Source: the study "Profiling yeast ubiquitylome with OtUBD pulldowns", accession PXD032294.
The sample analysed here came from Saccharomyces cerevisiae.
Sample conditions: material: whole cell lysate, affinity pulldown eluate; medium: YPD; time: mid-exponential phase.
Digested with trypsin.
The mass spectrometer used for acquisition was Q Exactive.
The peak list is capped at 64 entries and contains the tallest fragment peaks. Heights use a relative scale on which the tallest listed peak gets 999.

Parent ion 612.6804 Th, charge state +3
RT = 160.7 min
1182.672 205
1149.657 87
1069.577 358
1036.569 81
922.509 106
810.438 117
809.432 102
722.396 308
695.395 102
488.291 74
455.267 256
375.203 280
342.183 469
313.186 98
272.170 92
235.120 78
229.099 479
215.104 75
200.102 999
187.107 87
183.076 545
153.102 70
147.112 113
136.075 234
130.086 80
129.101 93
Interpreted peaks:
y1: 147.11
y3: 375.20
y4: 488.29
y6: 722.40
y7: 809.43
y8: 922.51
y9: 1069.58
y10: 1182.67
b2: 200.10
b3: 313.19
y1-H2O: 129.10
y1-NH3: 130.09
y14-NH3²⁺: 810.44
b2-NH3: 183.08
int. PM: 229.10
int. LPM: 342.18
int. LPML: 455.27
Hits:
1) AQLPMLLFISPHLPMK, probability 99%
PTMs: none
Molecular formula: C87H142N20O19S2
Monoisotopic mass: 1835.0202 Da
Explained intensity: 84%
Backbone bonds with an ion: 10 of 15
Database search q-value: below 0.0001
Protein match: Arrestin-related trafficking adapter 5 (ART5, P53244)
Protein positions: 464-479
Observed mass: 1835.019 Da
Order taken from the database: A1-Q2, P4-L6, P11-H12, P14-M15